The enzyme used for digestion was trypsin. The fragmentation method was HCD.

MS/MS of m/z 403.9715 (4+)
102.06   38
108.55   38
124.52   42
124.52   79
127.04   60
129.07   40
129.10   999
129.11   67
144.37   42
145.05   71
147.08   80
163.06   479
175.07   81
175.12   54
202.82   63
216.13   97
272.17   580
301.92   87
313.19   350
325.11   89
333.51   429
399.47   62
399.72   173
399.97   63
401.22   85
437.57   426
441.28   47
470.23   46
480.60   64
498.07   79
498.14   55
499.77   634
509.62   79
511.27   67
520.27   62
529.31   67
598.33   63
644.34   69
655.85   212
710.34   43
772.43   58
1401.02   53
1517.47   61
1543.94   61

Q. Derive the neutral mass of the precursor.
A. Evaluating 4 × (m/z − 1.00728) gives 1611.857 Da.

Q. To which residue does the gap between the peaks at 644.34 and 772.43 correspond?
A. A difference of 128.09 is observed; it matches lysine (K), residue mass 128.09.

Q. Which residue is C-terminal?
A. R = arginine.

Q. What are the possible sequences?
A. SSKPSKPEKDKEPR, very high, 99%

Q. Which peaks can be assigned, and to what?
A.
175.12  y1 +R
272.17  y2 +P
401.22  y3 +E
529.31  y4 +K
644.34  y5 +D
772.43  y6 +K
499.77  y8^2+ +PE
333.51  y8^3+
655.85  y11^2+ +PSK
437.57  y11^3+
175.07  b2 +SS
470.23  b5-17
147.08  a2
399.47  p-18^4+
399.72  p-17^4+
216.13  SK internal
313.19  SKP internal
441.28  KPSK internal
102.06  immonium E
399.97  p-17^4+ M+1

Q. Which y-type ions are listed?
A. y1, y2, y3, y4, y5, y6, y8 and y11.

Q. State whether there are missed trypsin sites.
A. The missed-cleavage count is 2, with no cut after K9 and K11.